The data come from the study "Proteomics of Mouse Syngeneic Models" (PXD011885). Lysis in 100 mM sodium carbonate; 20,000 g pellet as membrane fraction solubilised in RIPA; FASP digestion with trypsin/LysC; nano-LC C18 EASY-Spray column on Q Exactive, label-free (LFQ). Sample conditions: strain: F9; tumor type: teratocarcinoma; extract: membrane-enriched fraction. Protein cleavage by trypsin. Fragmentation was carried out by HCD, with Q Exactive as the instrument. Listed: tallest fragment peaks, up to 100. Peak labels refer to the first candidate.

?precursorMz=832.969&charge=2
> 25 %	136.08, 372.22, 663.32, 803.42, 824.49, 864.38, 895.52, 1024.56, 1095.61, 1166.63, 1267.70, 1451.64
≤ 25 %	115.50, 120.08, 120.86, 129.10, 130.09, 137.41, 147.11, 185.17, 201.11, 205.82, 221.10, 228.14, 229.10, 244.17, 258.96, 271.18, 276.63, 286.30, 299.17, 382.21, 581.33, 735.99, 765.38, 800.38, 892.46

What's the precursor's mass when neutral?
It comes to 1663.923 Da, via (m/z − 1.00728) × 2.

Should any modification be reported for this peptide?
Nope.

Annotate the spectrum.
y1-H2O 129.10
y1-NH3 130.09
y1 147.11
b3 228.14
y2 244.17
internal AGGL 299.17
y4 372.22
y8 824.49
y9 895.52
y10 1024.56
y11 1095.61
y12 1166.63
y13 1267.70

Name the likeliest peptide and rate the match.
VAGGLTAAEAPEIIGAPK
Match confidence: secure, 99%

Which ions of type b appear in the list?
b3.

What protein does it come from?
Armadillo repeat-containing X-linked protein 2 (Armcx2, Q6A058), residues 145 to 162.